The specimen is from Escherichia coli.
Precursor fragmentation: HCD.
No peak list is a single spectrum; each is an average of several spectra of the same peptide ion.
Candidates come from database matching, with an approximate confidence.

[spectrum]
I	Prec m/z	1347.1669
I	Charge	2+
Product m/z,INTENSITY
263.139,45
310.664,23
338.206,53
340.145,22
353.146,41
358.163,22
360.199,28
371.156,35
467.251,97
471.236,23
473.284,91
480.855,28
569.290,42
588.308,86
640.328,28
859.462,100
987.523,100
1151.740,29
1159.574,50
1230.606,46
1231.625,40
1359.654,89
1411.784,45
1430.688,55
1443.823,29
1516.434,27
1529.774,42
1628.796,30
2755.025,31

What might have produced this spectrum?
{"Q(-17.03)LLELDPGSEVVAEAGDGASAIDLANR": "near certain"}

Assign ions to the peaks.
b3	338.206
internal ELD-H2O	340.145
internal ELD	358.163
y3	360.199
internal PGSE	371.156
b4	467.251
y4	473.284
internal PGSEVV	569.290
y5	588.308
y8	859.462
y10	987.523
y12	1159.574
y13	1230.606
y13 isotope	1231.625
y14	1359.654
y15	1430.688
y16	1529.774

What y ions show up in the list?
y3, y4, y5, y8, y10, y12, y13, y14, y15 and y16.

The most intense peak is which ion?
For m/z 987.523, the assignment is y10: the last 10 residues (GASAIDLANR), charge 1+.

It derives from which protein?
Nitrate/nitrite response regulator protein NarP (narP, P31802), residues 24 to 50.

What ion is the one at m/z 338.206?
At m/z 338.206: b3, corresponding to the first 3 residues (QLL), charge 1+.